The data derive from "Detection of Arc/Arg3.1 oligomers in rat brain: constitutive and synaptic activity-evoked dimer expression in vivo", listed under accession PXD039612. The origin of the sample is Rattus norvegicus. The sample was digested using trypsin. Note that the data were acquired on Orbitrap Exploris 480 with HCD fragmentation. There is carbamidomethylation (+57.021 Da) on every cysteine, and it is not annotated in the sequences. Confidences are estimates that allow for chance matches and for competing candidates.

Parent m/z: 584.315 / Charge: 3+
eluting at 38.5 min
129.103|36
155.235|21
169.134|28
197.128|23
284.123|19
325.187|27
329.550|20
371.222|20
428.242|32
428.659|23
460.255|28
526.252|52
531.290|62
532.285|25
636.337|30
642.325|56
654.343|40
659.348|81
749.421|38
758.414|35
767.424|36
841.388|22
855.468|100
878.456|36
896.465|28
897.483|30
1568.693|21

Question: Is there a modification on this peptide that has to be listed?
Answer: No, none to report.

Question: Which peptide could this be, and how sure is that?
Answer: EKLPGELEPVQAAQNK, probability 0.99

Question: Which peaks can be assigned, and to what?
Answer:
mz,ion
460.255,y4
531.290,y5
659.348,y6
758.414,y7
855.468,y8
428.242,y8 2+
642.325,y12 2+
371.222,b3
654.343,b6
767.424,b7
896.465,b8
129.103,y1-H2O
636.337,b6-H2O
749.421,b7-H2O
878.456,b8-H2O
169.134,int(PV-CO)
197.128,int(PV)
284.123,int(PGE)
325.187,int(PVQ)
526.252,int(PGELE)

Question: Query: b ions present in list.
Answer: b3, b6, b7 and b8.